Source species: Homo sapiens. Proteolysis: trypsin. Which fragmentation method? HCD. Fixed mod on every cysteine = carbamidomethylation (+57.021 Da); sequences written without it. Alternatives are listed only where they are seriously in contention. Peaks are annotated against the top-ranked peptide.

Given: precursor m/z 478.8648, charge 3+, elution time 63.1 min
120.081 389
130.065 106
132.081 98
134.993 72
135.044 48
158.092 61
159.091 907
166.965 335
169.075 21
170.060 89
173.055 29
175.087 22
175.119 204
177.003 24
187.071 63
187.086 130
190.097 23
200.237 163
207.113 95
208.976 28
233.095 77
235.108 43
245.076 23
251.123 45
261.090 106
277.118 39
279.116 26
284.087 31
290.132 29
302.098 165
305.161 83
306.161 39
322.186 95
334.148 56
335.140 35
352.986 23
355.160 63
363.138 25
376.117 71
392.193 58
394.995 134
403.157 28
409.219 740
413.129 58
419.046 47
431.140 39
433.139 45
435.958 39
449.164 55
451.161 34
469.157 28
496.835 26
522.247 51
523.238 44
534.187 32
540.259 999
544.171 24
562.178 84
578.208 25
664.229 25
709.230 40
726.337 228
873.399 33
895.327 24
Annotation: y1+ +R = 175.119 | y2+ +F = 322.186 | y3+ +S = 409.219 | y4+ +M = 540.259 | y5+ +W = 726.337 | y6+ +F = 873.399 | b2+ +ME = 261.090 | b3+ +D = 376.117 | b4+ +G = 433.139 | b5+ +E = 562.178 | b7+ +FW = 895.327 | y1-NH3+ = 158.092 | y2-NH3+ = 305.161 | y3-NH3+ = 392.193 | y4-H2O+ = 522.247 | y4-NH3+ = 523.238 | y5-NH3++ = 355.160 | b5-H2O+ = 544.171 | a2+ = 233.095 | a5+ = 534.187 | internal DG = 173.055 | internal GE = 187.071 | internal SF-CO = 207.113 | internal SF = 235.108 | internal ED = 245.076 | internal EF = 277.118 | internal EDG-H2O = 284.087 | internal EDG = 302.098 | internal EDGE = 431.140 | internal DGEF = 449.164 | imm F = 120.081 | imm W = 159.091
Best match: MEDGEFWMSFR
Confidence: very strong, 99%
Modified residues: none; Precursor mass error: -1.3 ppm; Share of listed intensity explained: 72%; Cleavages seen: 9 of 10; Species: Homo sapiens